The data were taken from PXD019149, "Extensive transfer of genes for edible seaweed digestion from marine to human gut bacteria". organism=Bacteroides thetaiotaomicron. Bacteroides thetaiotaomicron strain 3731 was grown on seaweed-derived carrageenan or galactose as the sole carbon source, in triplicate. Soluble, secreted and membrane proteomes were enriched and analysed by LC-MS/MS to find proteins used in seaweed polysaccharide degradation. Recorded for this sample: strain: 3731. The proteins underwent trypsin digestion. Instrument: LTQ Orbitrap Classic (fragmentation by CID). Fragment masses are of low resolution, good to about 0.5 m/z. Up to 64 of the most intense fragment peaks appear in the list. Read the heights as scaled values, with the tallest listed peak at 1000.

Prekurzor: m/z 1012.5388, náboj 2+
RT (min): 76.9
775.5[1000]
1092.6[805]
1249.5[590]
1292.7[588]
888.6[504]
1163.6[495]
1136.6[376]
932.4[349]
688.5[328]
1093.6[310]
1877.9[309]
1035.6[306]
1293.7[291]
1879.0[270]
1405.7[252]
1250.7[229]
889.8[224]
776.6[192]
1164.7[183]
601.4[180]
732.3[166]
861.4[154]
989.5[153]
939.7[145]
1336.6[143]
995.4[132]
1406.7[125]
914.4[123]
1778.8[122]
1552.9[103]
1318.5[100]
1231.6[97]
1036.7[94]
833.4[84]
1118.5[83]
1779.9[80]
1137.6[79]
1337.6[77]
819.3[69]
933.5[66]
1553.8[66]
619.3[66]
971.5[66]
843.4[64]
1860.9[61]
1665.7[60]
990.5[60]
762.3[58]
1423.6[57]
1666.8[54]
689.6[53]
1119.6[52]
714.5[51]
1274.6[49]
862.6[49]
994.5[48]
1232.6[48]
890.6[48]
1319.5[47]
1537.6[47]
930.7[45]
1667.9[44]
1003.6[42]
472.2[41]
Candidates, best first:
- VGISDFIEAGFISSNQLVK, very high, 99%
Backbone bonds with an ion: 14 of 18
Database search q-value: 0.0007
Species: Bacteroides thetaiotaomicron
Precursor neutral mass: 2023.063 Da
Residues whose order the peaks leave open: V1-D5
Marked peaks:
| m/z | ion |
|---|---|
| 601.4 | y5 |
| 688.5 | y6 |
| 775.5 | y7 |
| 888.6 | y8 |
| 1035.6 | y9 |
| 1092.6 | y10 |
| 1163.6 | y11 |
| 1292.7 | y12 |
| 1552.9 | y14 |
| 472.2 | b5 |
| 619.3 | b6 |
| 732.3 | b7 |
| 861.4 | b8 |
| 932.4 | b9 |
| 989.5 | b10 |
| 1136.6 | b11 |
| 1249.5 | b12 |
| 1336.6 | b13 |
| 1423.6 | b14 |
| 1537.6 | b15 |
| 1665.7 | b16 |
| 1778.8 | b17 |
| 1877.9 | b18 |
| 1274.6 | y12-H2O |
| 714.5 | b7-H2O |
| 843.4 | b8-H2O |
| 914.4 | b9-H2O |
| 971.5 | b10-H2O |
| 1118.5 | b11-H2O |
| 1231.6 | b12-H2O |
| 1318.5 | b13-H2O |
| 1860.9 | b18-NH3 |
| 833.4 | a8 |
| 1405.7 | y13 or b14-H2O |
| 1003.6 | parent-H2O^2 |
| 689.6 | y6+i |
| 776.6 | y7+i |
| 862.6 | b8+i |
| 889.8 | y8+i |
| 933.5 | b9+i |
| 990.5 | b10+i |
| 1036.7 | y9+i |
| 1093.6 | y10+i |
| 1119.6 | b11-H2O+i |
| 1137.6 | b11+i |
| 1164.7 | y11+i |
| 1232.6 | b12-H2O+i |
| 1250.7 | b12+i |
| 1293.7 | y12+i |
| 1319.5 | b13-H2O+i |
| 1337.6 | b13+i |
| 1553.8 | y14+i |
| 1666.8 | b16+i |
| 1779.9 | b17+i |
| 1879.0 | b18+i |